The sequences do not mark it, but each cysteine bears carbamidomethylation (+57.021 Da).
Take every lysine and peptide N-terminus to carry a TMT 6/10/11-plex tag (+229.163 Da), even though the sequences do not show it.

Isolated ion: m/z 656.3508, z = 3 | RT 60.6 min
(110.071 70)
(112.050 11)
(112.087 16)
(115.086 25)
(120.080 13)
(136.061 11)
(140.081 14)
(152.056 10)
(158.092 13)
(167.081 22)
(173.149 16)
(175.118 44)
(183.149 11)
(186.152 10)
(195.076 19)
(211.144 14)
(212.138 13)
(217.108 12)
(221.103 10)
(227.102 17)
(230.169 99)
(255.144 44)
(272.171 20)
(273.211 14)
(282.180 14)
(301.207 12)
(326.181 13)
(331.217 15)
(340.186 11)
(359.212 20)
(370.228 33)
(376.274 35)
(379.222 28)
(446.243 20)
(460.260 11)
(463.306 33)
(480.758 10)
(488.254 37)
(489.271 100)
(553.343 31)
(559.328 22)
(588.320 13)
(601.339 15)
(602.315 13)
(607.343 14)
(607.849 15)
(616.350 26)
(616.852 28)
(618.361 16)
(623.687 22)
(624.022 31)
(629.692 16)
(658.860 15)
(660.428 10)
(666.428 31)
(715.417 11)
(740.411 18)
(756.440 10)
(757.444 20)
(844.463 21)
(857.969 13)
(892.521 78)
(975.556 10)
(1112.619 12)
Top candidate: EELRHT[Phospho]PELPLAPR 99%
PTMs: phosphorylation on T6
Calculated mass: 1966.0240 Da
Mass error: +3.3 ppm
Bond coverage: 9 of 13
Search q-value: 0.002
Organism: Homo sapiens
Precursor neutral mass: 1966.031 Da
Fragment matches: 110.071 imm H, 112.087 imm R-NH3, 158.092 y1-NH3, 175.118 y1, 183.149 LP-CO internal, 211.144 LP internal, 227.102 PE internal, 230.169 whole tag, 255.144 y2-NH3, 272.171 y2, 282.180 PLA internal, 326.181 y3-NH3, 331.217 a1, 340.186 PEL internal, 359.212 b1, 379.222 b4^2, 460.260 a2, 488.254 b2, 489.271 b6-H3PO4^2, 553.343 y5, 601.339 b3, 602.315 b8-H3PO4^2, 623.687 p-H3PO4^3, 624.022 p-H3PO4^3+i, 658.860 b9-H3PO4^2, 666.428 y6, 740.411 b4-NH3, 757.444 b4, 892.521 y8, 975.556 y9-H3PO4, 1112.619 y10-H3PO4

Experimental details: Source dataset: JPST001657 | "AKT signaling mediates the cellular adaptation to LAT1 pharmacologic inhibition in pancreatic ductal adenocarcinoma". The sample material stems from Homo sapiens. The enzyme used for digestion was trypsin. Spectra were acquired on Q Exactive.